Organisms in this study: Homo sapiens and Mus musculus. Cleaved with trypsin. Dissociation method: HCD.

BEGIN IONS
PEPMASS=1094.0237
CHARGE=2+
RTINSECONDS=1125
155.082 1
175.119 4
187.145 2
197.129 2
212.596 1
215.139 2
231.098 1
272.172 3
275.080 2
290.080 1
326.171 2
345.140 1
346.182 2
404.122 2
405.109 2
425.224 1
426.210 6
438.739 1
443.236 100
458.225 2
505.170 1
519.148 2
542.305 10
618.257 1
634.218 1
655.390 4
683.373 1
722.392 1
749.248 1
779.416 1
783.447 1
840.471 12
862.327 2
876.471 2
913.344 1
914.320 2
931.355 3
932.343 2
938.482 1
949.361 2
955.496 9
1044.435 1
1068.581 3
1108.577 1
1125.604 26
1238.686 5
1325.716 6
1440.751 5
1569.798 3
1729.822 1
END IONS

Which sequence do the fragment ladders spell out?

The precursor ion at m/z 1094.0237 carries charge 2+, so its neutral mass is 2186.033 Da.

The y ions, taken from the C-terminus, build up from water plus a proton (19.018):
y1 175.119: +156.101 = R
y3 346.182: +171.063 = a gap that may be G + N (this step gives no order)
y4 443.236: +97.054 = P
y5 542.305: +99.069 = V
y6 655.390: +113.085 = L/I
y7 783.447: +128.057 = Q
y8 840.471: +57.024 = G
y9 955.496: +115.025 = D
y10 1068.581: +113.085 = L/I
y11 1125.604: +57.023 = G
y12 1238.686: +113.082 = L/I
y13 1325.716: +87.030 = S
y14 1440.751: +115.035 = D
y15 1569.798: +129.047 = E
y16 1729.822: +160.024 = C(+57.02)
From the last y ion to the whole peptide (MH+): 457.22 = residues left unassigned

b ions: N-terminus first, starting mass one proton (1.007):
b2 215.139: +214.132 = a gap that may be L/I + T (this step gives no order)
b4 458.225: +243.086 = a gap that may be D + Q, or E + N, or G + W (this step gives no order)
b5 618.257: +160.032 = C(+57.02)
b7 862.327: +244.070 = a gap that may be D + E, or M(+15.99) + P (this step gives no order)
b8 949.361: +87.034 = S

Putting the steps together: (214.132 Da)(243.086 Da)C(cam)EDSLGLDGQLVP(171.063 Da)R. This is not a full sequence. L is written for L/I.

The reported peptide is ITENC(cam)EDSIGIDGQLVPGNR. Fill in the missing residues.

IT accounts for the 214.132 gap (calc. 214.132).
EN accounts for the 243.086 gap (calc. 243.086).
GN accounts for the 171.063 gap (calc. 171.064).
Its calculated mass is 2186.027 Da, and the precursor gives 2186.033.

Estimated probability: 99%
Ion assignments: y1 (175.119), y3 (346.182), y4 (443.236), y5 (542.305), y6 (655.390), y7 (783.447), y8 (840.471), y9 (955.496), y10 (1068.581), y11 (1125.604), y12 (1238.686), y13 (1325.716), y14 (1440.751), y15 (1569.798), y16 (1729.822), b2 (215.139), b4 (458.225), b5 (618.257), b7 (862.327), b8 (949.361), y4-H2O (425.224), y4-NH3 (426.210), y11-NH3 (1108.577), b2-H2O (197.129), b3-H2O (326.171), b8-H2O (931.355), b9-H2O (1044.435), a2 (187.145), int(PG) (155.082), int(TE) (231.098), int(NC(cam)) (275.080), int(C(cam)E) (290.080), int(TEN) (345.140), int(ENC(cam)) (404.122), int(C(cam)ED) (405.109), int(TENC(cam)) (505.170), int(NC(cam)ED) (519.148)